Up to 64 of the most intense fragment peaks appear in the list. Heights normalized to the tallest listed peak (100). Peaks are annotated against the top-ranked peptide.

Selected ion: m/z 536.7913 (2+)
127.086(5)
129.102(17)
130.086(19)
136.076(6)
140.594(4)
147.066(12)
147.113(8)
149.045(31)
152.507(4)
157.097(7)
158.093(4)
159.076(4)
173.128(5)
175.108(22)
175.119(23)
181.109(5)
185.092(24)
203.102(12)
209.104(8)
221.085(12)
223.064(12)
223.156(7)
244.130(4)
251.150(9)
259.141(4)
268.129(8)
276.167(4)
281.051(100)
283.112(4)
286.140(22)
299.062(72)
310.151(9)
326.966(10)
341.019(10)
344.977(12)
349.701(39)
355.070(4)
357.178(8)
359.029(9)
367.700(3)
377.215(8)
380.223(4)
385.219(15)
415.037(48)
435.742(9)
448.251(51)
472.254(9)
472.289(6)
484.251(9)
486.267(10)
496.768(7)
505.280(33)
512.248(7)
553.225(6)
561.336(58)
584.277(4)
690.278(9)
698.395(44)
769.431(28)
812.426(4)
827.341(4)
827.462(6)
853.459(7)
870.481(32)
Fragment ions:
m/z 561.336: y5
m/z 448.251: y4
m/z 698.395: y6
m/z 349.701: y6++
m/z 870.481: y8
m/z 769.431: y7
m/z 185.092: b2-H2O
m/z 175.119: y1
m/z 175.108: a2
m/z 286.140: b3-H2O
m/z 385.219: y7++
m/z 203.102: b2
m/z 486.267: y9++
m/z 435.742: y8++
m/z 251.150: int HL
m/z 484.251: a5
m/z 310.151: int TAH
m/z 209.104: int AH
m/z 377.215: y3
m/z 357.178: b4-H2O
m/z 223.156: int HL-CO
m/z 853.459: y8-NH3
m/z 512.248: b5
m/z 181.109: int AH-CO
m/z 259.141: y2-NH3
m/z 276.167: y2
m/z 158.093: y1-NH3
Top hit: TTTAHLATTR
Probability: 99%
Next best: nothing close
Formula: C44H77N15O16
Theoretical neutral mass: 1071.5673 Da
Precursor mass error: +0.7 ppm
Matched intensity: 48%
Bonds covered: 9 of 9
Protein: Three-prime repair exonuclease 1 (TREX1, Q9NSU2)
Organism: Homo sapiens
Measured neutral mass: 1071.568 Da

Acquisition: The sample derives from Homo sapiens. Experimental condition: clinical group: histologically normal; time: adult; material: monocytes; extract: basic reversed-phase peptide fractionation; method: basic reversed-phase fractionation, LTQ Orbitrap Elite; fraction: 26. The fragmentation method was HCD.